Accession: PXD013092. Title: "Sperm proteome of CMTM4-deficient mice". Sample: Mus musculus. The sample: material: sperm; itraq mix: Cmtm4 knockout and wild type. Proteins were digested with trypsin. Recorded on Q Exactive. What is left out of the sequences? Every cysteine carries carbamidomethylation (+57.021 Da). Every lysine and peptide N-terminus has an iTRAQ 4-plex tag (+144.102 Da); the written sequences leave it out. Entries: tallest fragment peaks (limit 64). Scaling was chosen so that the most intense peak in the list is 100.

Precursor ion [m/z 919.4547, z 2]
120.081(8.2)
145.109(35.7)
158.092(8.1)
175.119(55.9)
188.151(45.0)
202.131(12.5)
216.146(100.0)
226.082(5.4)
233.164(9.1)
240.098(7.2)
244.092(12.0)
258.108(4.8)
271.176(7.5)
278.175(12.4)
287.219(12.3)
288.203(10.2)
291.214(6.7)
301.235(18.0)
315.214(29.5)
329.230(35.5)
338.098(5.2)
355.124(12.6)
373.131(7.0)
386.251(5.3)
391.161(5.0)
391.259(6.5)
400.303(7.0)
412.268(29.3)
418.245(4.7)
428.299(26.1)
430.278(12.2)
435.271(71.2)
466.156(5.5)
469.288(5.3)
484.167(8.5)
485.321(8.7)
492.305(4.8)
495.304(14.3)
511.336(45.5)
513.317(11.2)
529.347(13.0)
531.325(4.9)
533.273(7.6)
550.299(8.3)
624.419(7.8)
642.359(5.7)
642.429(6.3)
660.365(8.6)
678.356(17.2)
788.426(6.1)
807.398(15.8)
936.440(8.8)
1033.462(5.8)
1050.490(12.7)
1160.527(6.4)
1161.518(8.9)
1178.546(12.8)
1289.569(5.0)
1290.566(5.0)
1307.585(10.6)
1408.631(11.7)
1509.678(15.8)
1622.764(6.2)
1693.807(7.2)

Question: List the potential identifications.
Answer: AITTEQNEEQDFIR
Confidence: 0.99

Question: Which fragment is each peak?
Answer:
y1: 175.119
y2: 288.203
y3: 435.271
y4: 550.299
y5: 678.356
y6: 807.398
y7: 936.440
y8: 1050.490
y9: 1178.546
y10: 1307.585
y11: 1408.631
y12: 1509.678
y13: 1622.764
b1: 216.146
b2: 329.230
b3: 430.278
b4: 531.325
b5: 660.365
b6: 788.426
y1-NH3: 158.092
y2-NH3: 271.176
y3-NH3: 418.245
y4-NH3: 533.273
y8-NH3: 1033.462
y9-H2O: 1160.527
y9-NH3: 1161.518
y10-H2O: 1289.569
y10-NH3: 1290.566
b3-H2O: 412.268
b4-H2O: 513.317
b5-H2O: 642.359
a1: 188.151
a2: 301.235
internal NE-H2O: 226.082
internal EQ-H2O: 240.098
internal NE: 244.092
internal EQ: 258.108
internal QDF: 391.161
F immonium: 120.081
whole tag: 145.109

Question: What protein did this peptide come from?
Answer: Testis-expressed protein 44 (Tex44, Q9DA60), residues 71 to 84.

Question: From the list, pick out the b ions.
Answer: b1, b2, b3, b4, b5 and b6.